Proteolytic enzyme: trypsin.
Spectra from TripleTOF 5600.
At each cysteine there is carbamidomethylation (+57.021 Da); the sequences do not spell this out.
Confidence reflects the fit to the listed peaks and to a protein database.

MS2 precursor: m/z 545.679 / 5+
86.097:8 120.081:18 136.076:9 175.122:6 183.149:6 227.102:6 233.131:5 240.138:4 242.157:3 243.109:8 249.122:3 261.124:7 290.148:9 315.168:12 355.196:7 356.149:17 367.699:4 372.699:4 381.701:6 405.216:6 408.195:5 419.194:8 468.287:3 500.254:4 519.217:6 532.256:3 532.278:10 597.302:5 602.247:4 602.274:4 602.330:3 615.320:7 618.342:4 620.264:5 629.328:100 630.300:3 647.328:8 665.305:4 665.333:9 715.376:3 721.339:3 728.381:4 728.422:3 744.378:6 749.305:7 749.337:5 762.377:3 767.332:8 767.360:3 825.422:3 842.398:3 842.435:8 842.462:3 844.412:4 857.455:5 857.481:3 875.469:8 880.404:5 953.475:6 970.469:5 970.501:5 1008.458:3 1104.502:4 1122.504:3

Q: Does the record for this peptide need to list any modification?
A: No reportable modification.

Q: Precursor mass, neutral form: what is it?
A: 2723.359 Da, calculated as (m/z − 1.00728) × 5.

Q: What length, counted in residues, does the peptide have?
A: The peptide is 22 residues long.

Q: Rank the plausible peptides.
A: EKPYFPIPEEYTFIQNVPLEDR
Reliability: secure, 99%

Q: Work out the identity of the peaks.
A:
175.122  y1
290.148  y2
419.194  y3
532.278  y4
629.328  y5
315.168  y5 2+
728.381  y6
842.435  y7
970.501  y8
355.196  b3
665.333  b5
762.377  b6
381.701  b6 2+
875.469  b7
825.422  y7-NH3
953.475  y8-NH3
240.138  b2-H2O
500.254  b4-H2O
647.328  b5-H2O
744.378  b6-H2O
372.699  b6-H2O 2+
857.455  b7-H2O
227.102  internal PE
233.131  internal PY-CO
243.109  internal QN
249.122  internal TF
261.124  internal PY
356.149  internal PEE
408.195  internal PYF
620.264  internal PEEYT
767.332  internal PEEYTF
86.097  imm L/I
120.081  imm F
136.076  imm Y

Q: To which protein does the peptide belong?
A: Heterogeneous nuclear ribonucleoprotein U (HNRNPU, Q00839), residues 463 to 484.